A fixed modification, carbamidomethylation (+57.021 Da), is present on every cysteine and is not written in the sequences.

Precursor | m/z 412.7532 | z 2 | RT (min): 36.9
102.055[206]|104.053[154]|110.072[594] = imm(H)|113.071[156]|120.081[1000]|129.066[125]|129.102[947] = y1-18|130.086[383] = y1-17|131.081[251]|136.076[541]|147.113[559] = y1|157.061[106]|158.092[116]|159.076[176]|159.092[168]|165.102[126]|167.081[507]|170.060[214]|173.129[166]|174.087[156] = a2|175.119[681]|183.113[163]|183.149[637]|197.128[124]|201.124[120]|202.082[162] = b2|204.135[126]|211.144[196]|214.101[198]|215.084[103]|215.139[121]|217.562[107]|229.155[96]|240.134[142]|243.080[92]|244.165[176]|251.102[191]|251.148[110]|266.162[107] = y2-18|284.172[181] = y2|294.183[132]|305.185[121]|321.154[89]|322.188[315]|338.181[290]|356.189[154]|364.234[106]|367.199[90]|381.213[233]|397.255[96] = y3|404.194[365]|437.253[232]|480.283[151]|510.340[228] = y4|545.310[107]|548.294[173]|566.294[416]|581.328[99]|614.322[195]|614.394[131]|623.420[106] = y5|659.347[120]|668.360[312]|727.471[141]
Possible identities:
  NSILLHK [0.99]
Molecular formula: C37H65N11O10; Calculated monoisotopic mass: 823.4916 Da; Intensity explained: 24%; Backbone bonds with an ion: 5 of 6; Observed mass: 823.492 Da; Residues the ladder does not order: N1-S2
Apparently also in the isolation window: GTSTVSFK, charge 2, m/z 413.72; its peaks: b2 159.076, y2 294.183, y3 381.213, y4 480.283, y5 581.328, y6 668.360

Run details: The sample under study is from Homo sapiens. Cleavage enzyme: trypsin. For these measurements the instrument was Q Exactive HF and fragmentation was done by HCD.